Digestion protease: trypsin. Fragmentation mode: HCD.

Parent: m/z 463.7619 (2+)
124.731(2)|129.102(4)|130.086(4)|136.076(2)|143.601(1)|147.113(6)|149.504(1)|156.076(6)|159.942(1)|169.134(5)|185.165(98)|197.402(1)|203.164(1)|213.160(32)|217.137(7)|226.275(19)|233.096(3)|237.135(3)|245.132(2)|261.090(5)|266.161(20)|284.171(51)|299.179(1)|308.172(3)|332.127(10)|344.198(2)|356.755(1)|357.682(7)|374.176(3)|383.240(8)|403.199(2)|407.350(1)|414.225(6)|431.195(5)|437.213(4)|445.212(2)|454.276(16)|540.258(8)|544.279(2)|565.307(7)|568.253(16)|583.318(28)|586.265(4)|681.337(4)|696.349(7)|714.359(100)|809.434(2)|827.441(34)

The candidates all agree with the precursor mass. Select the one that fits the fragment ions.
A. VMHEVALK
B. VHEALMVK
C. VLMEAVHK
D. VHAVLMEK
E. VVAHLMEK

C - VLMEAVHK.

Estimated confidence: 99%
Fragment ions: y6 = 714.359; a2 = 185.165; y2 = 284.171; y7 = 827.441; b2 = 213.160; y5 = 583.318; y2-H2O = 266.161; y4 = 454.276; MEA internal = 332.127; y3 = 383.240; y5-H2O = 565.307; y6-H2O = 696.349; y6(2+) = 357.682; LM-CO internal = 217.137; y1 = 147.113; y7(2+) = 414.225; ME internal = 261.090; MEAV internal = 431.195; y1-H2O = 129.102; EAVH internal = 437.213; y1-NH3 = 130.086; VH internal = 237.135; AVH internal = 308.172; ME-CO internal = 233.096; LME internal = 374.176; y7-H2O = 809.434; LMEA internal = 445.212; LM internal = 245.132; b3 = 344.198; b5 = 544.279